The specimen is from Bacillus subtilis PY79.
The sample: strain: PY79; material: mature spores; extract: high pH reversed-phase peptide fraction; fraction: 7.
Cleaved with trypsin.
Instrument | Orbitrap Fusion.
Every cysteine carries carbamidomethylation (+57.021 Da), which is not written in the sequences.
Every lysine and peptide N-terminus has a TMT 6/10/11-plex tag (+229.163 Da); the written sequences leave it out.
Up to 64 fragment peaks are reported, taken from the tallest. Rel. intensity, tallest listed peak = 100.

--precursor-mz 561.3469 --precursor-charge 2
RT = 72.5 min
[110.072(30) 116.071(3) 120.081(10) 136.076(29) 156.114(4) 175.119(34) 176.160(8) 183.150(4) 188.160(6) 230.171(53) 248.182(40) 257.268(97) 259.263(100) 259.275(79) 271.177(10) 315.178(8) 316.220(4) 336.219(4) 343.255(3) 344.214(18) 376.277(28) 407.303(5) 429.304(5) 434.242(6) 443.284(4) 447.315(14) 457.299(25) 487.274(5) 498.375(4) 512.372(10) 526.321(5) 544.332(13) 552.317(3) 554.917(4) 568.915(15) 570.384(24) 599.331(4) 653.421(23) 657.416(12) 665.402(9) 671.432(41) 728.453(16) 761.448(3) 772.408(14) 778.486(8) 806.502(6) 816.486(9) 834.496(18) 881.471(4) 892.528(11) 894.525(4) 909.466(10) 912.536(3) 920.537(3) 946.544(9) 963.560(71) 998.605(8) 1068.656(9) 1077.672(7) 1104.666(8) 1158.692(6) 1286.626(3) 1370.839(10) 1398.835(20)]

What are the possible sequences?
NLLTYLR
Probability: 99%

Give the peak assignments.
230.17 intact tag, 671.43 b4, 175.12 y1, 136.08 Y immonium, 457.30 b2, 570.38 b3, 653.42 b4-H2O, 834.50 b5, 344.21 b1, 271.18 y2-NH3, 665.40 y5, 816.49 b5-H2O, 778.49 y6, 434.24 y3-NH3, 806.50 a5, 429.30 a2, 316.22 a1, 552.32 y4

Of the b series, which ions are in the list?
b1, b2, b3, b4 and b5.